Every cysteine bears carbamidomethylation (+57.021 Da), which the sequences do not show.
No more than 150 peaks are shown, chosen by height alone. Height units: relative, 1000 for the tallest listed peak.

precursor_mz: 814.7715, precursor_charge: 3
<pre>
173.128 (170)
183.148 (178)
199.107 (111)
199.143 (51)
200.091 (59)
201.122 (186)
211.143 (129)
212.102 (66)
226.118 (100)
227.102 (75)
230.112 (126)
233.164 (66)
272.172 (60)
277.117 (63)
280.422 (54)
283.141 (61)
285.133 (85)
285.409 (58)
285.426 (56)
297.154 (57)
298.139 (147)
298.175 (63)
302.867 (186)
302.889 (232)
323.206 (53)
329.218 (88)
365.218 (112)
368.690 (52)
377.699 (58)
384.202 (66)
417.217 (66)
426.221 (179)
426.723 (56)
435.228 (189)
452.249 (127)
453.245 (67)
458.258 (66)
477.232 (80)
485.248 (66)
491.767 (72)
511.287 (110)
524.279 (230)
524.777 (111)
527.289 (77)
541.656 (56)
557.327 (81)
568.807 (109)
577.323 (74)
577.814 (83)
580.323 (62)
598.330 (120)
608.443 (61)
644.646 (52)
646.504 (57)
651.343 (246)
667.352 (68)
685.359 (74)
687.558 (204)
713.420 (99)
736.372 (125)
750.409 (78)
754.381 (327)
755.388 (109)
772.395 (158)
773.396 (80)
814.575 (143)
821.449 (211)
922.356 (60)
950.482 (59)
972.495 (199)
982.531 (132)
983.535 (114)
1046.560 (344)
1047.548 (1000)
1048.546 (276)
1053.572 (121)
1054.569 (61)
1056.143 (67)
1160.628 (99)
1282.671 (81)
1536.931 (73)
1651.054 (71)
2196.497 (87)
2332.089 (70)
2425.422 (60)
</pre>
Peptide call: HFVTISSPLATQIPQ[Deamidated]AVGAAYAAK, probability 99%
PTMs: deamidation on Q15; Theoretical neutral mass: 2441.2955 Da; Intensity explained: 62%; Backbone bonds with an ion: 17 of 23; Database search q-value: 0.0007; From protein: 2-oxoisovalerate dehydrogenase subunit alpha, mitochondrial (Bckdha, P50136); Organism: Mus musculus; Precursor neutral mass: 2441.293 Da
What each peak is: [(183.148, "internal PL-CO"), (199.107, "internal PQ[Deamidated]-CO"), (201.122, "y2-NH3"), (211.143, "internal PL"), (212.102, "internal TQ-H2O"), (227.102, "internal PQ[Deamidated]"), (230.112, "internal TQ"), (285.133, "b2"), (298.139, "internal PQ[Deamidated]A"), (298.175, "internal SPL"), (377.699, "b7-H2O^2"), (384.202, "b3"), (426.221, "b8-H2O^2"), (426.723, "b8-H2O^2 13C"), (435.228, "b8^2"), (452.249, "y4"), (485.248, "b4"), (491.767, "b9^2"), (511.287, "internal PLATQ"), (524.279, "y11^2"), (524.777, "y11^2 13C"), (527.289, "b10^2"), (568.807, "b11-H2O^2"), (577.814, "b11^2"), (580.323, "b5-H2O"), (598.330, "b5"), (651.343, "y7"), (667.352, "b6-H2O"), (685.359, "b6"), (750.409, "y8"), (754.381, "b7-H2O"), (755.388, "b7-H2O 13C"), (772.395, "b7"), (773.396, "b7 13C"), (821.449, "y9"), (950.482, "y10"), (982.531, "b9"), (983.535, "b9 13C"), (1047.548, "y11"), (1048.546, "y11 13C"), (1053.572, "b10"), (1054.569, "b10 13C"), (1160.628, "y12"), (1282.671, "b12")]

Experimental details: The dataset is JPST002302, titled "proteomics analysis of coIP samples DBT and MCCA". The sample material stems from Mus musculus. Sample conditions: genotype: wild type; treatment: anti-DBT antibody pull-down. Digestion of the proteins employed trypsin. Acquisition details: instrument Q Exactive, fragmentation HCD.